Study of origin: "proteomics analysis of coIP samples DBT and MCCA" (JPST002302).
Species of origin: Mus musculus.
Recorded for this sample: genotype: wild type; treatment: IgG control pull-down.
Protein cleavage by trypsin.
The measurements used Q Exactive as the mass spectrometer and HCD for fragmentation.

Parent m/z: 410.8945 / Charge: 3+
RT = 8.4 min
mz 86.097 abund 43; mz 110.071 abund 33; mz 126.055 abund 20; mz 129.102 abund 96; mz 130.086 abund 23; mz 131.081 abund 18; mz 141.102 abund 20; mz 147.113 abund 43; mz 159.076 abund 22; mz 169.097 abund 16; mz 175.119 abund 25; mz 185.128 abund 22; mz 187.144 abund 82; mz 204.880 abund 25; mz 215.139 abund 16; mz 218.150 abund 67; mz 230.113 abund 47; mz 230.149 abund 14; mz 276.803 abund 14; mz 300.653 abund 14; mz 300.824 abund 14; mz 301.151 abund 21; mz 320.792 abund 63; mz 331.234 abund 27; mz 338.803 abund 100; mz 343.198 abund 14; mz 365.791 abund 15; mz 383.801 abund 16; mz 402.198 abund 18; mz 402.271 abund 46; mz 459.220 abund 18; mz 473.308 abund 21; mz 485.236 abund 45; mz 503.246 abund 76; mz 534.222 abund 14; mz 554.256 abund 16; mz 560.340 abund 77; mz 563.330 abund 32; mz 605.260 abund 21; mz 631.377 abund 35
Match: TKGDTPASAALAK [firm, 99%]
Explained intensity: 61%
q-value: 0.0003
Protein match: MICOS complex subunit MIC60 (Immt, E9Q800)
Organism: Mus musculus
Order taken from the database: T1-K2, G3-D4
Fragment assignments:
mz 86.097 abund 43 immonium L/I; mz 110.071 abund 33 unassigned; mz 126.055 abund 20 unassigned; mz 129.102 abund 96 y1-H2O; mz 130.086 abund 23 y1-NH3; mz 131.081 abund 18 internal-AS-CO; mz 141.102 abund 20 internal-PA-CO; mz 147.113 abund 43 y1; mz 159.076 abund 22 internal-AS; mz 169.097 abund 16 internal-PA; mz 175.119 abund 25 unassigned; mz 185.128 abund 22 internal-AL; mz 187.144 abund 82 unassigned; mz 204.880 abund 25 unassigned; mz 215.139 abund 16 unassigned; mz 218.150 abund 67 y2; mz 230.113 abund 47 internal-ASA; mz 230.149 abund 14 b2; mz 276.803 abund 14 unassigned; mz 300.653 abund 14 b6++; mz 300.824 abund 14 unassigned; mz 301.151 abund 21 internal-KGD; mz 320.792 abund 63 unassigned; mz 331.234 abund 27 y3; mz 338.803 abund 100 unassigned; mz 343.198 abund 14 internal-SAAL; mz 365.791 abund 15 unassigned; mz 383.801 abund 16 unassigned; mz 402.198 abund 18 b4; mz 402.271 abund 46 y4; mz 459.220 abund 18 unassigned; mz 473.308 abund 21 y5; mz 485.236 abund 45 b5-H2O; mz 503.246 abund 76 b5; mz 534.222 abund 14 unassigned; mz 554.256 abund 16 unassigned; mz 560.340 abund 77 y6; mz 563.330 abund 32 unassigned; mz 605.260 abund 21 unassigned; mz 631.377 abund 35 y7